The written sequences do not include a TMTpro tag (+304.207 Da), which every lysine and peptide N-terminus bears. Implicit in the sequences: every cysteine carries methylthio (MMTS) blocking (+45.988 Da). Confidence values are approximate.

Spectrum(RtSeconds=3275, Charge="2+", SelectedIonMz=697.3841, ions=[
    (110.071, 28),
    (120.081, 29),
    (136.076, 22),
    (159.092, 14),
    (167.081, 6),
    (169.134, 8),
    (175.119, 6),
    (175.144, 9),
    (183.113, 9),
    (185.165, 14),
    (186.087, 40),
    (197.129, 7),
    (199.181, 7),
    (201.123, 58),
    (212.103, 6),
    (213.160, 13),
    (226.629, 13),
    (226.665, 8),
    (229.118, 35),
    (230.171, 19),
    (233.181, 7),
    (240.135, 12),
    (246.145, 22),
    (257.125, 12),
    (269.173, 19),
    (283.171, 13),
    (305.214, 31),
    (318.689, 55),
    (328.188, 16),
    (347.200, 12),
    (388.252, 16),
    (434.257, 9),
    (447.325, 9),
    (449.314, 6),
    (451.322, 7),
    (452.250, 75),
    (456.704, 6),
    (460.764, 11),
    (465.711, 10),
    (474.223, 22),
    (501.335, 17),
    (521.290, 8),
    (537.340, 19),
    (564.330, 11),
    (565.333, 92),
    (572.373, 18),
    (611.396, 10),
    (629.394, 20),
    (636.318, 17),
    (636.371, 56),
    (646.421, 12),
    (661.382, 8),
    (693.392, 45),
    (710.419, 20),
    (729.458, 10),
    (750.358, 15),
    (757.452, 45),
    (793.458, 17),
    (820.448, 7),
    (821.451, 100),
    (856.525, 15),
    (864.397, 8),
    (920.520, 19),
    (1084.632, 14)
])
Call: M[Oxidation]IAGQVLDIN
Posterior probability: 99%
Modifications: oxidation on M1; Elemental formula: C54[13C]7H105N13[15N]2O19S; Theoretical neutral mass: 1392.7607 Da; Matched intensity: 51%; From protein: Heterogeneous nuclear ribonucleoproteins C1/C2 (HNRNPC, P07910); Residues: 74-83; Taxon: Homo sapiens
Peak assignments: 246.145 = y2, 452.250 = b1, 565.333 = b2, 636.371 = b3, 693.392 = b4, 821.451 = b5, 920.520 = b6, 229.118 = y2-NH3, 501.335 = b2-CH4SO, 572.373 = b3-CH4SO, 629.394 = b4-CH4SO, 757.452 = b5-CH4SO, 856.525 = b6-CH4SO, 1084.632 = b8-CH4SO, 537.340 = a2, 793.458 = a5, 257.125 = int. AGQ, 328.188 = int. VLD, 305.214 = tag ion

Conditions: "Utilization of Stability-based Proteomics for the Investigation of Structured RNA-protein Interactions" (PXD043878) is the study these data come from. Source species: Homo sapiens. Sample details: strain: LNCaP; material: nuclear lysate. Digestion of the proteins employed trypsin. Mass spectrometer: Orbitrap Exploris 480. Fragmentation method: HCD.